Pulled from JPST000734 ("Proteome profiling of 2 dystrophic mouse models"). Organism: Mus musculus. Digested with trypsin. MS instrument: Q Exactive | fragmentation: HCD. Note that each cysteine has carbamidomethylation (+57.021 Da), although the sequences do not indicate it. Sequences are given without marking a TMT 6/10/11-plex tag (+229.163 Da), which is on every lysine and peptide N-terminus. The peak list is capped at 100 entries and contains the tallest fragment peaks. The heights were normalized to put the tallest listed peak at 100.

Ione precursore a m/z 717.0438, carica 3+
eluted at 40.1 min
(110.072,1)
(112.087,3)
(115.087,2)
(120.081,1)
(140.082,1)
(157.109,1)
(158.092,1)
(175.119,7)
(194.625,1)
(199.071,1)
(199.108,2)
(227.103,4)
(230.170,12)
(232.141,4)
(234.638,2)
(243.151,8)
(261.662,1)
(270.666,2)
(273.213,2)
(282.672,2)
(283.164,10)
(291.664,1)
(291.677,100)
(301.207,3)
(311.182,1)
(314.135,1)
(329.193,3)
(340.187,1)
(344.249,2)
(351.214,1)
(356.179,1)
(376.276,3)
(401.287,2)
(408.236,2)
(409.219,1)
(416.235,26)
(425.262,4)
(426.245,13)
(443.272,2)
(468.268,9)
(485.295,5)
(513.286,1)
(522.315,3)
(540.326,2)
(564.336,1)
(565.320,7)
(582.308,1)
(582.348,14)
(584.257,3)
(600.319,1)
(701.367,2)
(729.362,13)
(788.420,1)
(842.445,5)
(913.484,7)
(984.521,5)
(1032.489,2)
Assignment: ADPSELAAPELEDPPRGR
Reliability: 99%
Mods: only the fixed ones | Bond coverage: 13 of 17 | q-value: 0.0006 | From protein: Calcium uptake protein 3, mitochondrial (Micu3, Q9CTY5) | Organism: Mus musculus | Neutral mass: 2148.110 Da
Fragment assignments: imm. R-NH3 (112.09), y1-H2O (157.11), y1-NH3 (158.09), y1 (175.12), y3^2 (194.63), internal-PE-CO (199.11), internal-PE (227.10), cleaved tag (230.17), y2 (232.14), y4-NH3^2 (234.64), y4^2 (243.15), a1 (273.21), y5-NH3^2 (283.16), y5^2 (291.68), b1 (301.21), internal-PRG (311.18), internal-PSE (314.14), y6-H2O^2 (340.19), internal-PPR (351.21), internal-PPRG (408.24), b2 (416.24), y4-NH3 (468.27), y4 (485.30), b3 (513.29), y5-NH3 (565.32), b4-H2O (582.31), y5 (582.35), internal-PELED (584.26), b4 (600.32), a5 (701.37), b5 (729.36), b6 (842.45), b7 (913.48), b8 (984.52)